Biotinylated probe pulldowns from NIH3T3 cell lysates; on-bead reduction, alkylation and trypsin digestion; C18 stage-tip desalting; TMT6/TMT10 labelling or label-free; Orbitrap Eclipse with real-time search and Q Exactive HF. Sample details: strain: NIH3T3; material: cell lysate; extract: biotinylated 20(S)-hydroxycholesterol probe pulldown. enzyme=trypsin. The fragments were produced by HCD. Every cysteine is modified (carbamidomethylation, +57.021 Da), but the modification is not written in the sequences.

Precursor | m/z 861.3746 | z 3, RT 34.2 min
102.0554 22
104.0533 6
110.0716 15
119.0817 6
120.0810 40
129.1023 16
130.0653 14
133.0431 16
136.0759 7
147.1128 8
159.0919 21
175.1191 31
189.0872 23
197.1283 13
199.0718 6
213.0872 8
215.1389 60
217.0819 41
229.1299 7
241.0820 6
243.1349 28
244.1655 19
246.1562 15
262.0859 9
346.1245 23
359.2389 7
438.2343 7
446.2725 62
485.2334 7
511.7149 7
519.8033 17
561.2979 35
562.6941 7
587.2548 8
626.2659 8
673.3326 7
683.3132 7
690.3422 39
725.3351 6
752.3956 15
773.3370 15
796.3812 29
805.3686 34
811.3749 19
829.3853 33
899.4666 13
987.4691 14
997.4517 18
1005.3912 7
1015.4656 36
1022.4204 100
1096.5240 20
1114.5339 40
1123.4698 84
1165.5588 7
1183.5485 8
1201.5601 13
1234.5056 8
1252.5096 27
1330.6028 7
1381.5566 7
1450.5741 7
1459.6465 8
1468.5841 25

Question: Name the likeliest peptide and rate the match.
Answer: ELFSSHQWVSEETCGDEDSLAR - 0.99

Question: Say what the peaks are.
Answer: [(102.06, "a1"), (110.07, "H immonium"), (120.08, "F immonium"), (133.04, "C(cam) immonium"), (159.09, "W immonium"), (175.12, "y1"), (189.09, "internal-SE-CO"), (199.07, "internal-SE-H2O"), (215.14, "a2"), (217.08, "internal-SE"), (229.13, "y2-NH3"), (243.13, "b2"), (246.16, "y2"), (262.09, "internal-TC"), (346.12, "internal-SEE"), (359.24, "y3"), (446.27, "y4"), (511.71, "y9++"), (561.30, "y5"), (683.31, "b6-H2O"), (690.34, "y6"), (805.37, "y7"), (811.37, "b7-H2O"), (829.39, "b7"), (987.47, "a8"), (997.45, "b8-H2O"), (1005.39, "y9-NH3"), (1015.47, "b8"), (1022.42, "y9"), (1096.52, "b9-H2O"), (1114.53, "b9"), (1123.47, "y10"), (1183.55, "b10-H2O"), (1201.56, "b10"), (1234.51, "y11-H2O"), (1252.51, "y11"), (1330.60, "b11"), (1381.56, "y12"), (1450.57, "y13-H2O"), (1459.65, "b12"), (1468.58, "y13")]

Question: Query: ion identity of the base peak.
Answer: The ion at m/z 1022.4204 is y9, corresponding to the last 9 residues (CGDEDSLAR), charge 1+.

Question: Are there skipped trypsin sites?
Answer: Missed cleavages: none.

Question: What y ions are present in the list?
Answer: y1, y2, y3, y4, y5, y6, y7, y9, y10, y11, y12 and y13.

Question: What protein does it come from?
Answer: Tyrosine-protein phosphatase non-receptor type 1 (Ptpn1, P35821), residues 326 to 347.